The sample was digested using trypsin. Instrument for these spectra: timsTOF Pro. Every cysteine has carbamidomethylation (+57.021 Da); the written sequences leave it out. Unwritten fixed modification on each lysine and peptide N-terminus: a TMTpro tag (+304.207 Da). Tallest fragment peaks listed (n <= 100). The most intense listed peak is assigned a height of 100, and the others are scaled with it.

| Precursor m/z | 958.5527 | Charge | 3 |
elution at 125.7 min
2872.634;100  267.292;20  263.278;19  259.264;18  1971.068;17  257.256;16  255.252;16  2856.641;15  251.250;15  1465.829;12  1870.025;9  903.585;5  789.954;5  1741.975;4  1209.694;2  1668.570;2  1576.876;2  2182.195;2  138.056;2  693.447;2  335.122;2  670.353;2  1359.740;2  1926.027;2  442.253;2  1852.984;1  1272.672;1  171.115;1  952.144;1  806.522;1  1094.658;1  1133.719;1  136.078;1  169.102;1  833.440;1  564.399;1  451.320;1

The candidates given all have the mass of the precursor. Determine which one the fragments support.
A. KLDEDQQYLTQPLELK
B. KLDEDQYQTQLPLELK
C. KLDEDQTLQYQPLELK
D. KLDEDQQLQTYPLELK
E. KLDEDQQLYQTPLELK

The answer is E, KLDEDQQLYQTPLELK. b and y ions matched to peaks: 10 for A, 8 for B, 8 for C, 10 for D and 12 for E.

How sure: high
Peak assignments: 136.078: Imm-Y; 451.320: y1+; 564.399: y2+; 693.447: y3+; 789.954: b8++; 806.522: y4+; 903.585: y5+; 1094.658: b4+; 1209.694: b5+; 1465.829: b7+; 1741.975: b9+; 1852.984: b10-NH3+; 1870.025: b10+; 1971.068: b11+